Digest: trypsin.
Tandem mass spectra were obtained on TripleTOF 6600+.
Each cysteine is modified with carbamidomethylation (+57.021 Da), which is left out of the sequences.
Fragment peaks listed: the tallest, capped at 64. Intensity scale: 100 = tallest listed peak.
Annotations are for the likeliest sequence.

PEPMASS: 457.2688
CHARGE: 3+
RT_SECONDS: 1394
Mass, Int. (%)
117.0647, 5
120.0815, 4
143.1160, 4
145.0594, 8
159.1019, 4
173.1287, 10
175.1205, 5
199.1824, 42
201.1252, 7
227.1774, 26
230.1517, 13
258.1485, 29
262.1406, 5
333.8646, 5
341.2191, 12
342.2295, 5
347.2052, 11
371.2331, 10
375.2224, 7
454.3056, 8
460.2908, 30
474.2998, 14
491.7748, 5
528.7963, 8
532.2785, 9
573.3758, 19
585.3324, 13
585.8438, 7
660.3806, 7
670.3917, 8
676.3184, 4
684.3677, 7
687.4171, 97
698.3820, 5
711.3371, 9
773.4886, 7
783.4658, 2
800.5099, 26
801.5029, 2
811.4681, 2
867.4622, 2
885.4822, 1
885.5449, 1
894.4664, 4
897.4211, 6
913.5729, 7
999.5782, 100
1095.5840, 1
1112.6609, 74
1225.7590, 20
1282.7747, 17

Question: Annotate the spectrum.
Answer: y1 = 175.1205 | y6 = 773.4886 | y8 = 999.5782 | y9 = 1112.6609 | y10 = 1225.7590 | y11 = 1282.7747 | b2 = 145.0594 | b3 = 258.1485 | b4 = 371.2331 | y7-NH3 = 885.4822 | y8-NH3^2 = 491.7748 | a2 = 117.0647 | a3 = 230.1517 | imm(F) = 120.0815

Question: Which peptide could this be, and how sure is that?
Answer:
1. SGILPEVRPVFR (very likely, 90%)
Probable second peptide in the scan: ILNLLTAR, 2+, precursor 457.29. Ions: b2 = 227.1774 | b3 = 341.2191 | y3 = 347.2052 | b4 = 454.3056 | y4 = 460.2908 | y5 = 573.3758 | y6 = 687.4171 | y7 = 800.5099